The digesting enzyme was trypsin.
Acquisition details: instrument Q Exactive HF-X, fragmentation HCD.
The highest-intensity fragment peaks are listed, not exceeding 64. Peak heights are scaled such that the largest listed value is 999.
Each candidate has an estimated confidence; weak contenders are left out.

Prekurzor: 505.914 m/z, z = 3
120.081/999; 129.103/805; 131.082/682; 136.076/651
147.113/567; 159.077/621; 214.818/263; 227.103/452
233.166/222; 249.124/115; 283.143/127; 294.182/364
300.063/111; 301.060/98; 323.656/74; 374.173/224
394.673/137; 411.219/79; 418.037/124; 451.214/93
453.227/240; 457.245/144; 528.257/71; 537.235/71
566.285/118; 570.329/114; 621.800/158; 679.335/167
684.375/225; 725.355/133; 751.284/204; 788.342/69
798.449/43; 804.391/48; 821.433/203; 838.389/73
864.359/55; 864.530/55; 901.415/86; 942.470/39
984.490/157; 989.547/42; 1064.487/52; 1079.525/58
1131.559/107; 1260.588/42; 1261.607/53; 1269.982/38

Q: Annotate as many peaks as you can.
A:
  120.08 immonium F
  129.10 y1-H2O
  131.08 a2
  136.08 immonium Y
  159.08 b2
  147.11 y1
  227.10 internal-PE
  294.18 y2
  453.23 y10(3+)
  684.38 y5
  374.17 internal-PEF
  821.43 y6
  679.34 y10(2+)
  621.80 y9-H2O(2+)
  984.49 y7
  457.25 y3
  566.29 y8(2+)
  570.33 y4
  1131.56 y8
  411.22 y6(2+)
  528.26 internal-YHNL
  537.24 internal-PEFY
  788.34 internal-PEFYHN

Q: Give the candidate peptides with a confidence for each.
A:
* ASPEFYHNLYFK	0.99